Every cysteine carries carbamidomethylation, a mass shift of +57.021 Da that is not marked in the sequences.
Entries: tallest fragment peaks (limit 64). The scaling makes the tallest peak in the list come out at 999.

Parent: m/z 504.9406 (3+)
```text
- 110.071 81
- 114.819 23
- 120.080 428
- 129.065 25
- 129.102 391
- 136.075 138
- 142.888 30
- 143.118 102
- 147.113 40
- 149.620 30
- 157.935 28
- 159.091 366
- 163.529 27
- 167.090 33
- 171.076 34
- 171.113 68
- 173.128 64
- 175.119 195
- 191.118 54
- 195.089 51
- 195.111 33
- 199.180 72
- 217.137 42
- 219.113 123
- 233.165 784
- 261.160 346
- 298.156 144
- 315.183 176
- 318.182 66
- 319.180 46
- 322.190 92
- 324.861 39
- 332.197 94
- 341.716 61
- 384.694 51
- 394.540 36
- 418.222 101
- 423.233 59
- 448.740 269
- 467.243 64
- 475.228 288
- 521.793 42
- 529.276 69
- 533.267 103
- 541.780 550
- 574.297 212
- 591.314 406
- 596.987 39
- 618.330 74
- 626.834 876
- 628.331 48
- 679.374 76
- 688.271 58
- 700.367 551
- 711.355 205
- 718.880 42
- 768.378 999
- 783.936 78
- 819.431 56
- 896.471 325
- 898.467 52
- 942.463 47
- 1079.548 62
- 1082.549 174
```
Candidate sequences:
#1 IFAVWKGHVGQDR	high, 99%
PTMs: none
Formula: C70H105N21O17
Calculated mass: 1511.7997 Da
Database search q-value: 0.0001
Precursor neutral mass: 1511.800 Da
Order taken from the database: G10-D12
Ions assigned:
mz,ion
175.12,y1
475.23,y4
574.30,y5
711.36,y6
768.38,y7
384.69,y7²⁺
896.47,y8
448.74,y8²⁺
1082.55,y9
541.78,y9²⁺
591.31,y10²⁺
626.83,y11²⁺
418.22,y11³⁺
700.37,y12²⁺
261.16,b2
332.20,b3
533.27,y9-NH3²⁺
233.17,a2
143.12,internal AV-CO
171.11,internal AV
191.12,internal FA-CO
195.09,internal GH
219.11,internal FA
315.18,internal WK
318.18,internal FAV
110.07,H immonium
120.08,F immonium
159.09,W immonium

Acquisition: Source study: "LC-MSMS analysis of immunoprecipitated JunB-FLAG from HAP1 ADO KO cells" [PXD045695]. Organism of origin: Homo sapiens. Conditions of this sample: strain: HAP1; material: cells; genotype: ADO knockout, transfected with JUNB-FLAG plasmid; health: chronic myelogenous leukemia derived cell line; treatment: non-targeting control siRNA; dose: 25 nM siRNA; medium: IMDM; extract: JUNB-FLAG immunoprecipitation (Flag-Trap), Arg-C digest. Instrument: Orbitrap Eclipse (fragmentation by HCD).